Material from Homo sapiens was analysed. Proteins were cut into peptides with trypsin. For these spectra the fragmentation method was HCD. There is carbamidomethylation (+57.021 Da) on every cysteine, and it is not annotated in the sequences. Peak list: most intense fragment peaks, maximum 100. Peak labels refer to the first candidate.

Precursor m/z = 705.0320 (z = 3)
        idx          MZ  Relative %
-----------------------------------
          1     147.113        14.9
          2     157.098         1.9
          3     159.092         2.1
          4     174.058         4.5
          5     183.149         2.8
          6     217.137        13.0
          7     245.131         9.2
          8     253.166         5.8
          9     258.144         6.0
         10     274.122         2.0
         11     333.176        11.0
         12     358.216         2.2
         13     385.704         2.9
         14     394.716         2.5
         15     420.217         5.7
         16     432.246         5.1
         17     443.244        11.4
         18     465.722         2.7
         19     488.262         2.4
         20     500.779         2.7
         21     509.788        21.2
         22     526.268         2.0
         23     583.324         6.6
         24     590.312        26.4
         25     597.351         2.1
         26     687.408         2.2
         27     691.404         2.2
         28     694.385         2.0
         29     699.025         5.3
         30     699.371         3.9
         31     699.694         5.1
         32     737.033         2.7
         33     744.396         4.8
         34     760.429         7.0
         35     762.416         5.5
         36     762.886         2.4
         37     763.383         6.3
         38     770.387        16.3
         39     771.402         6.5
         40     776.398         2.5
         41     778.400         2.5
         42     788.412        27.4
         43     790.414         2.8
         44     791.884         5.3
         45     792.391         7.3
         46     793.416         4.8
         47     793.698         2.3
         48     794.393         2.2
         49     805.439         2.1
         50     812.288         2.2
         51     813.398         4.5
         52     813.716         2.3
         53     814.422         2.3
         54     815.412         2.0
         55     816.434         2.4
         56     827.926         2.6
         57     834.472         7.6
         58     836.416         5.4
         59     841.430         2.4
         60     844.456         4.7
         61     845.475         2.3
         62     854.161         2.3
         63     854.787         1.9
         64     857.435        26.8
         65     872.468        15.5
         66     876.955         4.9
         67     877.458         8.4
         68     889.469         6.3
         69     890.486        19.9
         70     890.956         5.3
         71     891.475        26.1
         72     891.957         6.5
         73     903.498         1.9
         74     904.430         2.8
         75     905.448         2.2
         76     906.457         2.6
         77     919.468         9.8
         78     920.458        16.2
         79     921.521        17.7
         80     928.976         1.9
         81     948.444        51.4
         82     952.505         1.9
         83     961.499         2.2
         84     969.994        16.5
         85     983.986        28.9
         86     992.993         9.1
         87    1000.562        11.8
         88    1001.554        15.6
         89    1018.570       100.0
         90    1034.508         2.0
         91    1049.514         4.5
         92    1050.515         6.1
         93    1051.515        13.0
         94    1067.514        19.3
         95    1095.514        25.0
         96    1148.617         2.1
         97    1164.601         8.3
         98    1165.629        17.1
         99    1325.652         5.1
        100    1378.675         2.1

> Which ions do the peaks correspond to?
- y(1)+, 147.113
- int(VG), 157.098
- b(1)+, 174.058
- y(2)-H2O+, 258.144
- y(3)+, 333.176
- b(6)-H2O++, 385.704
- b(6)++, 394.716
- y(4)+, 432.246
- b(3)+, 443.244
- b(7)-H2O++, 465.722
- int(PSFR), 488.262
- y(9)-H2O++, 500.779
- y(9)++, 509.788
- y(10)++, 583.324
- b(4)+, 590.312
- y(6)+, 687.408
- prec-H2O+++, 699.025
- b(6)+, 788.412
- b(12)++, 791.884
- b(12)++ isotope, 792.391
- b(13)++, 841.430
- b(14)++, 890.956
- y(8)-H2O+, 903.498
- b(15)++, 919.468
- y(8)+, 921.521
- b(7)+, 948.444
- y(16)-H2O++, 961.499
- b(16)++, 983.986
- y(9)-H2O+, 1000.562
- y(9)-NH3+, 1001.554
- y(9)+, 1018.570
- a(8)+, 1067.514
- b(8)+, 1095.514
- y(10)-NH3+, 1148.617
- y(10)+, 1165.629
- y(11)+, 1325.652

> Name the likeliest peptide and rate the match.
[+42.0106]-MLRFPTCFPSFRVVGEK
Confidence: 0.99